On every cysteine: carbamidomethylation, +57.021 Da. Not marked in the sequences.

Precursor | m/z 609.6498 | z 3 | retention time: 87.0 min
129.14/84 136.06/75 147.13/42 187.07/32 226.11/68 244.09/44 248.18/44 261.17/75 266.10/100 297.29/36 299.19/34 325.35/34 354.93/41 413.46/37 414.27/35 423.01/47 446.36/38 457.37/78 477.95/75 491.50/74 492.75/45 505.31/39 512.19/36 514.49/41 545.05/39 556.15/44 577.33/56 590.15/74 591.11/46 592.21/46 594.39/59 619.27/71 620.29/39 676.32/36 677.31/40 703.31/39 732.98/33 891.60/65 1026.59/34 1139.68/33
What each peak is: 129.14: b2 or y1-H2O | 147.13: y1 | 261.17: y2 | 266.10: b3 | 556.15: b12-H3PO4++ | 577.33: parent-H3PO4+++ | 590.15: b7 | 619.27: y6 or y11++ | 703.31: b8 | 732.98: y14++
Peptide: GAHPGAVLLS[+79.9663]PQSSAINK [medium] or GAHPGAVLLSPQSS[+79.9663]AINK [very low] or GAHPGAVLLSPQS[+79.9663]SAINK [very low]
Measured neutral mass: 1825.928 Da

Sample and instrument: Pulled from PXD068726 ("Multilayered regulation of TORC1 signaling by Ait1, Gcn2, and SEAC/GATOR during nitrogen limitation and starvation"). Sample species: Saccharomyces cerevisiae. Peptides were produced with trypsin as the protease. Analysis was carried out on Orbitrap Fusion Lumos. The fragment scans are low resolution (about ±0.5 m/z).